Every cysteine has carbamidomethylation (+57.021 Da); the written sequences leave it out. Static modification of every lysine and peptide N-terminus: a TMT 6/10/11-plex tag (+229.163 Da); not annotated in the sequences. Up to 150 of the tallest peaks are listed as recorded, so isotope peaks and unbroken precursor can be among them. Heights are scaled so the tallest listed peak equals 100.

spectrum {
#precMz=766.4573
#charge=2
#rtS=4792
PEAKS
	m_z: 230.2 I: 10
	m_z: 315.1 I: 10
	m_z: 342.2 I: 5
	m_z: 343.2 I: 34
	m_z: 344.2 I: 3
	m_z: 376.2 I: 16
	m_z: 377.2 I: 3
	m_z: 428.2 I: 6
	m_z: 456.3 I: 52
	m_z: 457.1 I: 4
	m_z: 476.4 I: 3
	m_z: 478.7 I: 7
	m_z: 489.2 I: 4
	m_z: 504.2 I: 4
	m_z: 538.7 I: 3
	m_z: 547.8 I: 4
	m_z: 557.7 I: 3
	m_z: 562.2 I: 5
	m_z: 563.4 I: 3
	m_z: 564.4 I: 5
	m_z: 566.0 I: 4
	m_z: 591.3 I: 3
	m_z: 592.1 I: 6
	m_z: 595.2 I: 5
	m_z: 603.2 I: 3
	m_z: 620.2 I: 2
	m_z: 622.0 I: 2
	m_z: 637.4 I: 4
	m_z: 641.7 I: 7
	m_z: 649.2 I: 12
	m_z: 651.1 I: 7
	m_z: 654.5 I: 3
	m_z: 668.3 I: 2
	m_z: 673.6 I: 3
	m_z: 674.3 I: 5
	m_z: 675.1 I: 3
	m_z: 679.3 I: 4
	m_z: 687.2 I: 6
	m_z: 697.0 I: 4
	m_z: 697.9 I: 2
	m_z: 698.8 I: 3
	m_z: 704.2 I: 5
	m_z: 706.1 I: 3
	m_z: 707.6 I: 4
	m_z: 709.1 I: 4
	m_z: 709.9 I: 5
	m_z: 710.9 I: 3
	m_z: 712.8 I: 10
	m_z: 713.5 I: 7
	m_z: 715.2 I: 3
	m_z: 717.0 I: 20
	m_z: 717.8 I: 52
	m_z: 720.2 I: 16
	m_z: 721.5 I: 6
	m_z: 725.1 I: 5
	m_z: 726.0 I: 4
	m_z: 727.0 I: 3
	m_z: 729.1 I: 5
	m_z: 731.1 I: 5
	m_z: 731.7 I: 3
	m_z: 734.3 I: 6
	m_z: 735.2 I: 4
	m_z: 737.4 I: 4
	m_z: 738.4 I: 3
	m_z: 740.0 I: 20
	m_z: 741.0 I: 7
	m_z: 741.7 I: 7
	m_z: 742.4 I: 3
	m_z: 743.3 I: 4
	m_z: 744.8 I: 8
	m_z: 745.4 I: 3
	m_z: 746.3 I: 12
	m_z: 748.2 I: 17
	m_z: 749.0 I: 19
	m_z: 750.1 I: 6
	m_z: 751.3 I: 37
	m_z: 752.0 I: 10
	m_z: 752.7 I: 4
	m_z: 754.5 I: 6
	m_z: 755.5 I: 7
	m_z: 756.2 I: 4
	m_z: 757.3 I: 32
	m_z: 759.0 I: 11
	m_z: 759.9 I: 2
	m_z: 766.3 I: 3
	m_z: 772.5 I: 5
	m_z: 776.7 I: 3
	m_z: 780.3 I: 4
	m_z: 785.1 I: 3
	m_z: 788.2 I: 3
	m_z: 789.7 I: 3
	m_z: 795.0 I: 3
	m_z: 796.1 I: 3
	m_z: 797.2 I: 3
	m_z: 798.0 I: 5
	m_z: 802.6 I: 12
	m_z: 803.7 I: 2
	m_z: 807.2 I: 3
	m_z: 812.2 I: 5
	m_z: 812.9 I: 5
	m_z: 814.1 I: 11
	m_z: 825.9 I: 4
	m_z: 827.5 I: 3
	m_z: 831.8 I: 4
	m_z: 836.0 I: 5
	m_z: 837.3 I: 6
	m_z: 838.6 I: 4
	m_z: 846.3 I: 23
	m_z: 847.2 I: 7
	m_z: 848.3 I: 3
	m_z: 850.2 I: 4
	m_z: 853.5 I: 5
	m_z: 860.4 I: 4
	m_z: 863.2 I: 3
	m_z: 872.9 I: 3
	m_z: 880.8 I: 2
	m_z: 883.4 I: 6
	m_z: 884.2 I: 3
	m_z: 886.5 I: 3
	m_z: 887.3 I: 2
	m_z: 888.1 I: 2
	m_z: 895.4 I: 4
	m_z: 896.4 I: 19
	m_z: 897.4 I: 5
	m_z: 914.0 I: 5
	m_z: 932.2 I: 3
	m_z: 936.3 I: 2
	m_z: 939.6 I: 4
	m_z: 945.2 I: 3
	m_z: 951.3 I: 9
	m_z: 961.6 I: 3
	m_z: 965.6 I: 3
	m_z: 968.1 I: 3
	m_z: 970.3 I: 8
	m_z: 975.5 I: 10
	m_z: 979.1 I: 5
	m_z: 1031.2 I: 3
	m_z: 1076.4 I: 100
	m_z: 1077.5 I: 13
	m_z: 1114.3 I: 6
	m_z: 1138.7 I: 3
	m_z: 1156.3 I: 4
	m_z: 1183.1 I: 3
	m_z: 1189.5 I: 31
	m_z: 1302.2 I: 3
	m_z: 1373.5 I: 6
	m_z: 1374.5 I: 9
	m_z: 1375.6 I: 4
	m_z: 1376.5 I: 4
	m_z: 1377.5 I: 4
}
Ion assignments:
| m/z | ion |
|---|---|
| 376.2 | y1 +K |
| 562.2 | y2 +W |
| 649.2 | y3 +S |
| 720.2 | y4 +A |
| 1076.4 | y7 +PCV |
| 1189.5 | y8 +L |
| 343.2 | b1 +I |
| 456.3 | b2 +L |
| 883.4 | b6 |
| 315.1 | a1 |
| 428.2 | a2 |
| 757.3 | precursor-18^2 |
| 377.2 | y1 13C |
| 457.1 | b2 13C |
| 884.2 | b6 13C |
| 1077.5 | y7 13C |
Possible sequences:
1. ILPCVASWK - 0.99
Mods: only the fixed ones
Chemical formula: C66[13C]8H120N14[15N]2O16S
Theoretical neutral mass: 1530.8998 Da
Explained intensity: 31%
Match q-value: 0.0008
Source protein: NAD(+) hydrolase SARM1 (Sarm1, Q6PDS3)
Taxon: Mus musculus
Observed mass: 1530.900 Da
Stretches of unproven order: P3-V5

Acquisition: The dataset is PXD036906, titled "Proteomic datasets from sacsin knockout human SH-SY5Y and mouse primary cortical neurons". Sample species: Mus musculus. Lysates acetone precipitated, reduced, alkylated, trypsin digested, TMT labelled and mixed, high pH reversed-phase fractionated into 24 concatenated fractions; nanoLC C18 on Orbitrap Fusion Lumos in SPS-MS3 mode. The digest was prepared with trypsin. Fragmentation used: CID. Low-resolution MS/MS; allow 0.5 m/z on fragment masses.